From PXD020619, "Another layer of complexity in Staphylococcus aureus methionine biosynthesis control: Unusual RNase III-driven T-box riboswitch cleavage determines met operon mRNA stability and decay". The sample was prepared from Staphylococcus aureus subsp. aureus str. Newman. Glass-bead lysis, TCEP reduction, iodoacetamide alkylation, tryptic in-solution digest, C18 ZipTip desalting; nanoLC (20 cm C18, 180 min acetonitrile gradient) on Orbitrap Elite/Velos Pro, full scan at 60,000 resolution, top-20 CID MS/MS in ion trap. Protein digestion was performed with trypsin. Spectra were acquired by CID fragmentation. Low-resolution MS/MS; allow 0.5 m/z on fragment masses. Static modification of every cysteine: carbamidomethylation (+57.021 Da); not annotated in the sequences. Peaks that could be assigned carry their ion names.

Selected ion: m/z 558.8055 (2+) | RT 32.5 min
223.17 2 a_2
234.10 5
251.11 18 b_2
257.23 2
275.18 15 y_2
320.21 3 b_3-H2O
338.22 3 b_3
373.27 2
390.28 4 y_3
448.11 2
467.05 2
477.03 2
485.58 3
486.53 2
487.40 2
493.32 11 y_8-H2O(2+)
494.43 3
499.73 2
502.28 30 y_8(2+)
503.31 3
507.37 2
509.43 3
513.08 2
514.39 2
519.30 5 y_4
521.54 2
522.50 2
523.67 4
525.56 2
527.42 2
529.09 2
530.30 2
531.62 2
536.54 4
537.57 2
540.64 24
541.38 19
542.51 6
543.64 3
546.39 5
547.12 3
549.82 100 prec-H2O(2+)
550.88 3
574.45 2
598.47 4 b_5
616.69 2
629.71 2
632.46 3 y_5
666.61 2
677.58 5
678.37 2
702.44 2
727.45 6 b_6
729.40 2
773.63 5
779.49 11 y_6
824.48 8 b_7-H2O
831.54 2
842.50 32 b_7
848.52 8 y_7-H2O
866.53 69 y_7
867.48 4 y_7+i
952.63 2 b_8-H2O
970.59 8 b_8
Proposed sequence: IHSFIEDKK
Conf.: confident
Modifications: none | Explained intensity: 70% | Backbone bonds with an ion: 8 of 8 | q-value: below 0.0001 | Protein: Probable glycine dehydrogenase (decarboxylating) subunit 1 (gcvPA, A0A0H3KCX3) | Residues: 230-238 | Taxon: Staphylococcus aureus | Order not shown by the fragments: none